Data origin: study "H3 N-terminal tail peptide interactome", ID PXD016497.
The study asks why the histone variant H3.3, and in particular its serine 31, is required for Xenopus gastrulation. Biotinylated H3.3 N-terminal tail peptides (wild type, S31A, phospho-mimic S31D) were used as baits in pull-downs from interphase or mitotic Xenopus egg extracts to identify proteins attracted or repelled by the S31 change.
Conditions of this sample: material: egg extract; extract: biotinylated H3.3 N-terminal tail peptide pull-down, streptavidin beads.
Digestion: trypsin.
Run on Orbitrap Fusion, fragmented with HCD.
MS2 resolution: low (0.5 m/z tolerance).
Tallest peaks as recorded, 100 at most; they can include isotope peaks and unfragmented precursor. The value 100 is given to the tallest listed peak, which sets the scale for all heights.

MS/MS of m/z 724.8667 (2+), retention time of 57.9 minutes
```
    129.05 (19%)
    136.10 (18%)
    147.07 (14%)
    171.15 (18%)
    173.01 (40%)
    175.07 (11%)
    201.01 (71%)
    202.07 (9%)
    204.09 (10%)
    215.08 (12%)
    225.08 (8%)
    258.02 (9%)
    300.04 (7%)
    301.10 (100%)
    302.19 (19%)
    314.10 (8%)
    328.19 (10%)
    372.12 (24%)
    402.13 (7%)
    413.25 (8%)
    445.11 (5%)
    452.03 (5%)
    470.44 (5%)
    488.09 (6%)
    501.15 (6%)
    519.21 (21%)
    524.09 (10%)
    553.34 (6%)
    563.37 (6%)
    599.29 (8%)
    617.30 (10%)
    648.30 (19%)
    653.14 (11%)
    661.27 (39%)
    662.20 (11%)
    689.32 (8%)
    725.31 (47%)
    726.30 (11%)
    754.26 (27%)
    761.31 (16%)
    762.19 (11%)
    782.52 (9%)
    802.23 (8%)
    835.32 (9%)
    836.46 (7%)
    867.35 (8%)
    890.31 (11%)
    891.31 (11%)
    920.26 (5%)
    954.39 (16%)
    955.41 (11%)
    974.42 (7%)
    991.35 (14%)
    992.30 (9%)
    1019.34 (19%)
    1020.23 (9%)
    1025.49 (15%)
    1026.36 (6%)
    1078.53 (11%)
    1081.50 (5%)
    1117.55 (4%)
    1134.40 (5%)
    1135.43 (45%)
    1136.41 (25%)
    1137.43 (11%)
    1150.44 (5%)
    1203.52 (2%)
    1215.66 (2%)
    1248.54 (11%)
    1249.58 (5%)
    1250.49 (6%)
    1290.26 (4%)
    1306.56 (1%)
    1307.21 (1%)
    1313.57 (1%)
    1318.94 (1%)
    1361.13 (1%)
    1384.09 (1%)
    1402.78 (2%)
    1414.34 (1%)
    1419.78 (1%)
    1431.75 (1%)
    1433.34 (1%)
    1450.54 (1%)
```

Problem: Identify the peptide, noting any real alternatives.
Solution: AEIGSTEIEFAPGK - 0.99

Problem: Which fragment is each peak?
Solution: 129.05 [y1-H2O+], 147.07 [y1+], 173.01 [a2+], 201.01 [b2+], 204.09 [y2+], 301.10 [y3+], 314.10 [b3+], 372.12 [y4+], 501.15 [y5-H2O+], 519.21 [y5+], 648.30 [y6+], 689.32 [y13++], 761.31 [y7+], 890.31 [y8+], 974.42 [y9-NH3+], 991.35 [y9+], 992.30 [y9+ 13C], 1078.53 [y10+], 1117.55 [y11-H2O+], 1135.43 [y11+], 1136.41 [y11+ 13C], 1248.54 [y12+], 1249.58 [y12+ 13C]

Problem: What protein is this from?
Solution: RNA 3'-terminal phosphate cyclase (XELAEV_18023422mg, A0A974D507), residues 113 to 126; it is shared, with other genes numbering 1.

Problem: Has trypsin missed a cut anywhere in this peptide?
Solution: Count: 0.

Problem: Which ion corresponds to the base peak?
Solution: Identity of m/z 301.10: y3+ - the last 3 residues (PGK), charge 1+.